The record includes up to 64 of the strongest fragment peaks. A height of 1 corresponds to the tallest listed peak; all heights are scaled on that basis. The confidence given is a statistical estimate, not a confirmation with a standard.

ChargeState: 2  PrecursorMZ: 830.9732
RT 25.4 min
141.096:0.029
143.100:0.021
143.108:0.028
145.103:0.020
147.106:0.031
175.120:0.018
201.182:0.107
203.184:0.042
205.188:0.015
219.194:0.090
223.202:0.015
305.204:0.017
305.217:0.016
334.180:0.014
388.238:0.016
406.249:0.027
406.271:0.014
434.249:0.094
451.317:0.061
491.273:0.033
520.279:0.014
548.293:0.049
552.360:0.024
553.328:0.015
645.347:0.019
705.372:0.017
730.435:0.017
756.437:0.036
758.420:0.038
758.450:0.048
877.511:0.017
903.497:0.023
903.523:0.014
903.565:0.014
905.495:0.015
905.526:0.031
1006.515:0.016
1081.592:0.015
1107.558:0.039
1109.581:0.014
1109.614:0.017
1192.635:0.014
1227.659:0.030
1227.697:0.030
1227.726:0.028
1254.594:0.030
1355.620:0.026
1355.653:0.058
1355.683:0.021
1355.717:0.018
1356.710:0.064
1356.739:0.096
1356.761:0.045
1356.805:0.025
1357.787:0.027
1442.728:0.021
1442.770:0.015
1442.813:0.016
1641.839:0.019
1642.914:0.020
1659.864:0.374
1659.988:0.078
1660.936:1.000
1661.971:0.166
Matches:
1) (+304.21)-EGGPLFGFTK(+304.21), highly likely
Modifications: an iTRAQ 8-plex tag on the N-terminus and an iTRAQ 8-plex tag on K10; Chemical formula: C64[13C]14H121N17[15N]2O20; Mass error: -7.7 ppm; Bonds covered: 8 of 9; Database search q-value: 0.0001
Peak identities:
434.249	b1
451.317	y1
491.273	b2
548.293	b3
552.360	y2
645.347	b4
730.435	a5
756.437	y4
758.420	b5
903.523	y5
905.495	b6
1081.592	a8
1109.581	b8
1192.635	b9-H2O
1227.697	y9
1660.936	precursor

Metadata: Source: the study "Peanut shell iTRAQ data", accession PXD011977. The origin of the sample is Arachis hypogaea. The sample: run type: fraction series; material: shell; extract: high-pH reversed-phase peptide fraction; itraq channels: mixed treatment conditions. The sample was digested using trypsin. The spectra were recorded on TripleTOF 5600.